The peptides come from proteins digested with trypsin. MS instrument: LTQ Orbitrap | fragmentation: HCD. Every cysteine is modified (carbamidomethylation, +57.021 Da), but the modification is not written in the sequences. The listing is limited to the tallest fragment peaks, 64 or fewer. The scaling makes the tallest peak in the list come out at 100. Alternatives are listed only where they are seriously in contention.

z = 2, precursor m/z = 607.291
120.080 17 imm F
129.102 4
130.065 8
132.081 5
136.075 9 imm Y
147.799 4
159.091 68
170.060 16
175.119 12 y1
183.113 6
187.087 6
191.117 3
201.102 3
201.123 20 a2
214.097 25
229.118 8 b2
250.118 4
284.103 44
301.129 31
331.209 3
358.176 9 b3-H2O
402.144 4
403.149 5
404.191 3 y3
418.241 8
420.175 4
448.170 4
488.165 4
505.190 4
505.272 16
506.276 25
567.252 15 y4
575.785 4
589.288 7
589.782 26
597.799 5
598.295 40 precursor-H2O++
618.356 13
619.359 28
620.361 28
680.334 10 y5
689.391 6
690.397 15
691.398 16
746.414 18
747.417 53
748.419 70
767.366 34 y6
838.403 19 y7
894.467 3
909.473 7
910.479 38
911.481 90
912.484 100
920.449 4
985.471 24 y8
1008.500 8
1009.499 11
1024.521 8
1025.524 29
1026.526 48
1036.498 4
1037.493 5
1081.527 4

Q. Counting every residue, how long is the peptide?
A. It contains 10 residues.

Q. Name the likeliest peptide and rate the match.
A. EVFASLYNDR
Probability: 90%

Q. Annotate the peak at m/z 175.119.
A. Ion: y1. m/z: 175.119. Corresponds to the last residue (R), charge 1+.

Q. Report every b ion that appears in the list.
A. b2.

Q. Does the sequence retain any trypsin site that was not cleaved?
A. No missed cleavages.